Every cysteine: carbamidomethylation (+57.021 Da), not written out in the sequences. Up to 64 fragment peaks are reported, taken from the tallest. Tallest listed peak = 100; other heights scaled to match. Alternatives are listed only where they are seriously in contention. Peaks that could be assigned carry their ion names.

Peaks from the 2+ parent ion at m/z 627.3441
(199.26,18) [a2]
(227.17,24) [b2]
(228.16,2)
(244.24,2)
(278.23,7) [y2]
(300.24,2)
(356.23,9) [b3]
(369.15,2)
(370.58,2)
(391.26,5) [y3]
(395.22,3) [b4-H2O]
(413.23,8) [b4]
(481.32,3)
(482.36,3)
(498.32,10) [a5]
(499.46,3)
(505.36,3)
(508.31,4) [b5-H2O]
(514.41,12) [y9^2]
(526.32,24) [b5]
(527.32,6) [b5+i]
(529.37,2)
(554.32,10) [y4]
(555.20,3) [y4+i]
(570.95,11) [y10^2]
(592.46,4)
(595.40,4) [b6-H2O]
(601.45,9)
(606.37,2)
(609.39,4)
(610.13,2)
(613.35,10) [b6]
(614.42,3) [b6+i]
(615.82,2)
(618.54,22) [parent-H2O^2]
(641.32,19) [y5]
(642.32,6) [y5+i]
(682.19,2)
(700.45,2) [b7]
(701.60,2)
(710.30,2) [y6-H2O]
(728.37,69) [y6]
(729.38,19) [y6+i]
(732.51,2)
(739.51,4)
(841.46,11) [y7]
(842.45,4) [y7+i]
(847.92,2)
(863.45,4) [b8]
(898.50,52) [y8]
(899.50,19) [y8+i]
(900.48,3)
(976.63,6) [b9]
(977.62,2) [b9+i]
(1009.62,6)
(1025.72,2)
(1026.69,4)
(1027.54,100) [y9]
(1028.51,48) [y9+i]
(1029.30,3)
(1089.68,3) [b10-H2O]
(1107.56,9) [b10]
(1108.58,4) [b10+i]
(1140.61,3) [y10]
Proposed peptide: LLEGLSSYLMK (prob. 0.99)
PTMs: none
Formula: C57H96N12O17S
Monoisotopic mass: 1252.6737 Da
Matched intensity: 88%
Cleavages seen: 10 of 10
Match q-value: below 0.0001

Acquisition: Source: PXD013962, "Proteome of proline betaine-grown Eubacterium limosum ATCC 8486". Biological source: Eubacterium limosum. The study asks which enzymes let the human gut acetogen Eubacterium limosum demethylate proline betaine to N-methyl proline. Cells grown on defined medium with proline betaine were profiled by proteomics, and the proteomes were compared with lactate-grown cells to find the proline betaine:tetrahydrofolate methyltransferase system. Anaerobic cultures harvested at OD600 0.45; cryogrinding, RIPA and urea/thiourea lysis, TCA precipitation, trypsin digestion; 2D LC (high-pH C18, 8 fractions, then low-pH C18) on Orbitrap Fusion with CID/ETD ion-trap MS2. The sample: strain: ATCC 8486; material: cells; medium: defined medium with 50 mM proline betaine; treatment: growth substrate proline betaine. Proteins were digested with trypsin. Analysis was carried out on Orbitrap Fusion. Expect fragment mass errors of up to 0.5 m/z.